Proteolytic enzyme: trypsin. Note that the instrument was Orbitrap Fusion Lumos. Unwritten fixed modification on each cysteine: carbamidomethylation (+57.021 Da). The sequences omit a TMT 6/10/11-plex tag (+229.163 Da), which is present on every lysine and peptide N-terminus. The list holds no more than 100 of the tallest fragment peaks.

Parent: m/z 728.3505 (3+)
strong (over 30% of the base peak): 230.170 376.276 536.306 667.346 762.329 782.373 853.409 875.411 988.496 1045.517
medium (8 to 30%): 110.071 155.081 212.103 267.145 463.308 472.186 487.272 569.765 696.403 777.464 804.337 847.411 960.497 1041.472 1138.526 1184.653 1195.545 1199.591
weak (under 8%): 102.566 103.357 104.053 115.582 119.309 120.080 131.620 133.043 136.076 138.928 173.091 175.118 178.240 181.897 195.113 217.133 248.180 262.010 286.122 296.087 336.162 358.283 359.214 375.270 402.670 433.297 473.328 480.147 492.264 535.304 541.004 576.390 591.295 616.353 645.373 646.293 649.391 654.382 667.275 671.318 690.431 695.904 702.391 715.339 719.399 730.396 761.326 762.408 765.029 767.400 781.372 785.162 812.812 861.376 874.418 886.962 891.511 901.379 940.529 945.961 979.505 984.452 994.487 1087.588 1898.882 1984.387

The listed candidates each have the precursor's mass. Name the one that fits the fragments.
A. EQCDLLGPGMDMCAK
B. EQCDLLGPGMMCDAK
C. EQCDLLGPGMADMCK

C = EQCDLLGPGMADMCK.

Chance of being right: 99%
Assigned peaks:
- 104.053: M immonium
- 133.043: C(cam) immonium
- 155.081: int GP
- 212.103: int GPG
- 230.170: cleaved tag
- 286.122: int PGM
- 359.214: b(1)
- 376.276: y(1)
- 472.186: int PGMAD
- 487.272: b(2)
- 536.306: y(2)
- 569.765: y(8)^2
- 667.346: y(3)
- 762.329: b(4)
- 782.373: y(4)
- 847.411: a(5)
- 853.409: y(5)
- 875.411: b(5)
- 960.497: a(6)
- 984.452: y(6)
- 988.496: b(6)
- 1041.472: y(7)
- 1045.517: b(7)
- 1138.526: y(8)
- 1195.545: y(9)
- 1199.591: b(9)